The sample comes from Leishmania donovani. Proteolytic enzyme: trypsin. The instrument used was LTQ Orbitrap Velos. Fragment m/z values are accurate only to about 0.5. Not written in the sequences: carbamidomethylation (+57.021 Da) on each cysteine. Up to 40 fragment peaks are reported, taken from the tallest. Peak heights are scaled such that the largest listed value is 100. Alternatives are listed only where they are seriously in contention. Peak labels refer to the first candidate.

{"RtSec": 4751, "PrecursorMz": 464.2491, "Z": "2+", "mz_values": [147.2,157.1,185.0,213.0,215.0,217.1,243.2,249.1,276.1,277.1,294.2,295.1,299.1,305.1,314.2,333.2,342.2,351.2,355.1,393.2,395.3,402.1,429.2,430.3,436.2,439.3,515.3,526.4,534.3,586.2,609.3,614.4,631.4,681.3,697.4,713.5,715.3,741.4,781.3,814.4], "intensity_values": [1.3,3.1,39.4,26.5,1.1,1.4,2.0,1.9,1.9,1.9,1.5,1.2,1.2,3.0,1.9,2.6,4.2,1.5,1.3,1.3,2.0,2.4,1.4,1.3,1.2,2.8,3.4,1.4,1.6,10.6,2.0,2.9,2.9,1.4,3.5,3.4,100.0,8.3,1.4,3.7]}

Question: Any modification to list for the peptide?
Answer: No.

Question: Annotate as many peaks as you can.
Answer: y3 +YEK (439.3), y4 +F (586.2), y5 +E (715.3), y6 +V (814.4), b2 +LV (213.0), b3 +E (342.2), y5-H2O (697.4), a2 (185.0)

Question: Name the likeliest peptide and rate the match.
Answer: LVEFYEK
Posterior probability: 0.99
Close rivals: none

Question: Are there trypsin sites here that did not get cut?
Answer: It has none.